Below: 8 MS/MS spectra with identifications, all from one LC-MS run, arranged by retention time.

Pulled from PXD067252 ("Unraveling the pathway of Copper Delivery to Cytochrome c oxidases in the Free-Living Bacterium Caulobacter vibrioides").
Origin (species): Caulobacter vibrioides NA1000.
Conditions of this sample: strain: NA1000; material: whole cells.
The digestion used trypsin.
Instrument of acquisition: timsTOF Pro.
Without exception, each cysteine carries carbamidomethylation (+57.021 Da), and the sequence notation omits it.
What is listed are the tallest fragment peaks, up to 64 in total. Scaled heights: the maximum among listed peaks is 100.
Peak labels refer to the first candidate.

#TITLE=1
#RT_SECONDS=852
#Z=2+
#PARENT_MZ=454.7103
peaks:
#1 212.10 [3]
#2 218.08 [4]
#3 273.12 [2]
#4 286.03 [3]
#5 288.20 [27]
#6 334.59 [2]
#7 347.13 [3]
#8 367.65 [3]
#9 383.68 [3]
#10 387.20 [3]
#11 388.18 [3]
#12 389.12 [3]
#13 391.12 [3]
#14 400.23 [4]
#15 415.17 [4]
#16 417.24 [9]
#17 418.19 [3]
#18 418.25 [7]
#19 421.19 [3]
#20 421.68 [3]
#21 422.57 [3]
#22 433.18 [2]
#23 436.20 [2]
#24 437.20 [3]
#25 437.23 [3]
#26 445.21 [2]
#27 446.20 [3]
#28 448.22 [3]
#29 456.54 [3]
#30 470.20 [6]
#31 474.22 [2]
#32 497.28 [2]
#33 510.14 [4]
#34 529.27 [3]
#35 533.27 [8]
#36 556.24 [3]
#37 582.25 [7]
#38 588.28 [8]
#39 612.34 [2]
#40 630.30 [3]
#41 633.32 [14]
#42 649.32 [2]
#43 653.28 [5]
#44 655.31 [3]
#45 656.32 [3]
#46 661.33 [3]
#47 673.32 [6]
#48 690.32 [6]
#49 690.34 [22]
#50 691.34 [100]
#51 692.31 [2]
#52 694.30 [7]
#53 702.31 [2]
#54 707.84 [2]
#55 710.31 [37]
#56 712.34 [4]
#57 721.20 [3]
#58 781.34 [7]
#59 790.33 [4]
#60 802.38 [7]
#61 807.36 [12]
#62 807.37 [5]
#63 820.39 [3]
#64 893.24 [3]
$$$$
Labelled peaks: 273.12 (y2-NH3); 446.20 (p-NH3++); 582.25 (y4); 653.28 (y5); 710.31 (y6); 790.33 (y7-NH3); 807.36 (y7)
Candidates:
* TPGAEYDR, 0.98
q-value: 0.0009

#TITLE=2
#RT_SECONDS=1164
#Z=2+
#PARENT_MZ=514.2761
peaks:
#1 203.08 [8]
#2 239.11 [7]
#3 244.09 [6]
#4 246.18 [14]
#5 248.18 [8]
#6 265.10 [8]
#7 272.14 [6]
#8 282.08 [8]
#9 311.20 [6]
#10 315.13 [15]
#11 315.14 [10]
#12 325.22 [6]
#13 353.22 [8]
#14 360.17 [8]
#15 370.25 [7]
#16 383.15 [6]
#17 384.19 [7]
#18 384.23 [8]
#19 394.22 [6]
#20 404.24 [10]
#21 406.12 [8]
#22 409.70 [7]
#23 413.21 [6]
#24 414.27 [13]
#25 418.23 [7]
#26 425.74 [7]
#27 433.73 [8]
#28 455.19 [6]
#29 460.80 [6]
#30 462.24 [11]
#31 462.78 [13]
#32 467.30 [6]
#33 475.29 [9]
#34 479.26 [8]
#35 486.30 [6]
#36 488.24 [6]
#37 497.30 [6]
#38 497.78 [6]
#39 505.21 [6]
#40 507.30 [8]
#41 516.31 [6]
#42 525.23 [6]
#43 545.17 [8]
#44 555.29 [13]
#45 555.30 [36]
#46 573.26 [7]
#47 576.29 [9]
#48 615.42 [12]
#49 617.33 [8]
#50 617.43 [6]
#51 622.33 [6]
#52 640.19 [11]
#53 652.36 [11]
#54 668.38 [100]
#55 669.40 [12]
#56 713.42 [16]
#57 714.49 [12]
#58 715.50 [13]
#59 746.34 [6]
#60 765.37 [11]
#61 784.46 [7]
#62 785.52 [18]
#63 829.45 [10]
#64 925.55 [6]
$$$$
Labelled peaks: 244.09 (b3); 246.18 (y2); 315.13 (b4); 414.27 (y4); 525.23 (b6-H2O); 713.42 (y7); 784.46 (y8)
Candidates:
* AGDAEVAPAVK, 0.90
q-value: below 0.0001

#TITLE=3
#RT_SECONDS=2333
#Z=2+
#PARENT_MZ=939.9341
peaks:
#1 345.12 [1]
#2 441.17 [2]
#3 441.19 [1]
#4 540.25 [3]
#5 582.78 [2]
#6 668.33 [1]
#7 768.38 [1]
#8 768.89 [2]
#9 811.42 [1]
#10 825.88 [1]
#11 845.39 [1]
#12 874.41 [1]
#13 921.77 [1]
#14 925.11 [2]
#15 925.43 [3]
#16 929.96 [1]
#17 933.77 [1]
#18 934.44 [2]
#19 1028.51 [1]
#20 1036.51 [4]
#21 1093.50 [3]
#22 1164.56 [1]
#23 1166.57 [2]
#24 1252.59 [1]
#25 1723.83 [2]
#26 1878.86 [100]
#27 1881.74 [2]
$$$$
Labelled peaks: 441.17 (b4); 540.25 (b5); 768.38 (y13++); 768.89 (y13++ isotope); 825.88 (y14++); 874.41 (y15++); 1036.51 (y8); 1252.59 (y10); 1878.86 (p)
Candidates:
* MPDPVSSEPELYMEVR, 0.90
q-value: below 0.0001

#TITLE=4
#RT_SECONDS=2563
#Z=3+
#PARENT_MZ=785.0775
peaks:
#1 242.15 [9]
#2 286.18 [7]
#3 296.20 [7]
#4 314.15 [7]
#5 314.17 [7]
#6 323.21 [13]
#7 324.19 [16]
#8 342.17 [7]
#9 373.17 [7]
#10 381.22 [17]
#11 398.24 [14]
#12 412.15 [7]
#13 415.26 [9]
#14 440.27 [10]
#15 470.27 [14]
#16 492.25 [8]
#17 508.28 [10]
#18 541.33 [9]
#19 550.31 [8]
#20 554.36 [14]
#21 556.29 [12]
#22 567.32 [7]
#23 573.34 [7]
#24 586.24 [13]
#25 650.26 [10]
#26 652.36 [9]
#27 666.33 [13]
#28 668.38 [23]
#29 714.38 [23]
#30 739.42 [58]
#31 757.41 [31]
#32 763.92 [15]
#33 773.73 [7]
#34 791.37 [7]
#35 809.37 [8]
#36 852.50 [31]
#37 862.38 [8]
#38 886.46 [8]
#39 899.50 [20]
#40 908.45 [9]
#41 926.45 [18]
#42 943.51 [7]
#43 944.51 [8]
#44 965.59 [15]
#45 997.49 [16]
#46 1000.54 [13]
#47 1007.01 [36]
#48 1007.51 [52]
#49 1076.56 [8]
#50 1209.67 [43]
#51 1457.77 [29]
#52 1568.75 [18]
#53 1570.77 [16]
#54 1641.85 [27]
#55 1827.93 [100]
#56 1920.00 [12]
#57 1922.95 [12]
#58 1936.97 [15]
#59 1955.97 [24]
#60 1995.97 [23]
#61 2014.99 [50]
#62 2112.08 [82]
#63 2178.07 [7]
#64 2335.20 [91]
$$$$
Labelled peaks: 242.15 (b2); 286.18 (y2-NH3); 323.21 (b3-H2O); 324.19 (b3-NH3); 342.17 (internal-VGQG); 381.22 (b4-NH3); 398.24 (b4); 440.27 (y3); 508.28 (b5-H2O); 668.38 (y5); 714.38 (y12++); 739.42 (y6); 763.92 (y13++); 809.37 (b8-H2O); 852.50 (y7); 908.45 (b9-H2O); 926.45 (b9); 965.59 (y8); 997.49 (b10); 1007.01 (y18++); 1007.51 (y18++ isotope); 1209.67 (y10); 1641.85 (y14); 1827.93 (y16); 1955.97 (y17); 1995.97 (y18-NH3); 2112.08 (y19)
Candidates:
* QLVGQGEDVAFEDILADIHKR, 0.99
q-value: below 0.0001
Likely interfering peptide: LEAIEAEELDGLLR, 2+, precursor 785.92. Ions: 314.17 (b3); 556.29 (b5); 573.34 (y5); 944.51 (y8)

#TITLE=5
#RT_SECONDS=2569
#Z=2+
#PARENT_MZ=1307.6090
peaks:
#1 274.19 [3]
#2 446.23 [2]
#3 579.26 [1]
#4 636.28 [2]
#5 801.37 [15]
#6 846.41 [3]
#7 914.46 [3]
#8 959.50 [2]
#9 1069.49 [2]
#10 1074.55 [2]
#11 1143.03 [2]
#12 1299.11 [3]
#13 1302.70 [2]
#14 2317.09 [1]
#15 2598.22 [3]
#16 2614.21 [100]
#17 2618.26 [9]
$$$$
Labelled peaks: 274.19 (y2); 446.23 (y4); 579.26 (b5); 636.28 (b6); 801.37 (y7); 846.41 (b8); 914.46 (y8); 959.50 (b9); 1299.11 (p-NH3++); 2614.21 (p)
Candidates:
* ACVFTGPILNGDYEYLPEEGDVR, 0.90
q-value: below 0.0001

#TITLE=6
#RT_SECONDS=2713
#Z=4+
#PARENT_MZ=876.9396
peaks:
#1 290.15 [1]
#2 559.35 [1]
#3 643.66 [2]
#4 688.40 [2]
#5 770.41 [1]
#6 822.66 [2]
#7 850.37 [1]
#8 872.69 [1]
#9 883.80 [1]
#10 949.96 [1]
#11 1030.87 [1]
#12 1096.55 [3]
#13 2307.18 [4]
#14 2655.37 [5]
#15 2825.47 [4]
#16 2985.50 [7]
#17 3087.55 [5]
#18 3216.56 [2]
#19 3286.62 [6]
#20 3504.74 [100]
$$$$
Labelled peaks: 290.15 (b3); 559.35 (y5); 643.66 (y18+++); 688.40 (y6); 850.37 (b8); 872.69 (p-NH3++++); 2655.37 (y25); 2825.47 (y27); 2985.50 (y28); 3286.62 (y31); 3504.74 (p)
Candidates:
* AFAETCGLPHLPGPKPFGGEVMSHDALESALLR, 0.90
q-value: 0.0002

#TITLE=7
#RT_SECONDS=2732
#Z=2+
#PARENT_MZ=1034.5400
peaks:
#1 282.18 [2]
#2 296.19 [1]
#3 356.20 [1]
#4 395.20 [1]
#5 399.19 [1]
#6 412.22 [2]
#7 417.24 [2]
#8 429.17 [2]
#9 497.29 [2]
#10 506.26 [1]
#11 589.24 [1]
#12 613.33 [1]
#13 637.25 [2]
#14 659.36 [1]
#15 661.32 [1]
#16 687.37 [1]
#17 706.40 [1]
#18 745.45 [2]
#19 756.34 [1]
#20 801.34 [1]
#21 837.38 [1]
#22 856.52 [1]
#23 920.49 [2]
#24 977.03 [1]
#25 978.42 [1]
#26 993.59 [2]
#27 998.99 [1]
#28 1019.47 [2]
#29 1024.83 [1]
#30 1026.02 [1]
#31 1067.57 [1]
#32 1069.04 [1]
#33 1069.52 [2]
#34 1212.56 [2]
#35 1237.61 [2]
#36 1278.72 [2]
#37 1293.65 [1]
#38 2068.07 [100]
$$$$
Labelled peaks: 417.24 (y3); 661.32 (b6); 856.52 (y7); 920.49 (y16++); 977.03 (y17++); 993.59 (y8); 1026.02 (p-NH3++); 1212.56 (b11); 1278.72 (y11); 2068.07 (p)
Candidates:
* DLSIMTEGEVHLNIVEIR, 0.90
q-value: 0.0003

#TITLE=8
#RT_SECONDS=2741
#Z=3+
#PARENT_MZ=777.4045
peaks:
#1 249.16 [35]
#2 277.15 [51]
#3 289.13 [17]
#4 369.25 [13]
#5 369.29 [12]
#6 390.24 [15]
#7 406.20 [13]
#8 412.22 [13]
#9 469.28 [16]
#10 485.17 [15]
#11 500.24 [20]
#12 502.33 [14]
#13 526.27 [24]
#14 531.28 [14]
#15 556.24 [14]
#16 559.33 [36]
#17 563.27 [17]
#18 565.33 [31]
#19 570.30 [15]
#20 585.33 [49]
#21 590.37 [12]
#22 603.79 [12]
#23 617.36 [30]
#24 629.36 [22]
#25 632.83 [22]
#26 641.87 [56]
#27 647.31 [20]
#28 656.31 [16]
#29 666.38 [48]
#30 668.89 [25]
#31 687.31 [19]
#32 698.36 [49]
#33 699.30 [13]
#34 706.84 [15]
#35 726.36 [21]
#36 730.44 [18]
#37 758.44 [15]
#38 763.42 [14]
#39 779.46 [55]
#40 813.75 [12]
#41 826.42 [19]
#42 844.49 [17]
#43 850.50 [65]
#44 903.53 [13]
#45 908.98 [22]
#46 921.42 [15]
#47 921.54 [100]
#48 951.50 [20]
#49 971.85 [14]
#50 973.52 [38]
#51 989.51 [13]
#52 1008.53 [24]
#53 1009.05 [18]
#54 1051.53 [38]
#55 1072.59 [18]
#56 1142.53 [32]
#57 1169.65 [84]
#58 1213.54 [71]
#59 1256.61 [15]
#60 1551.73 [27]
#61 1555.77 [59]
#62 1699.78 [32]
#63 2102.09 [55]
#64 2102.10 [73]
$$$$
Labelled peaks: 277.15 (y2-NH3); 390.24 (y7++); 559.33 (y11++); 565.33 (y5); 629.36 (b6); 666.38 (y6); 779.46 (y7); 850.50 (y8); 903.53 (y9-H2O); 921.54 (y9); 1051.53 (y20++); 1142.53 (b10); 1213.54 (b11); 1551.73 (b15); 2102.10 (y20)
Candidates:
* DLSSLLSHCEAPVAALTVTAFK, 0.90
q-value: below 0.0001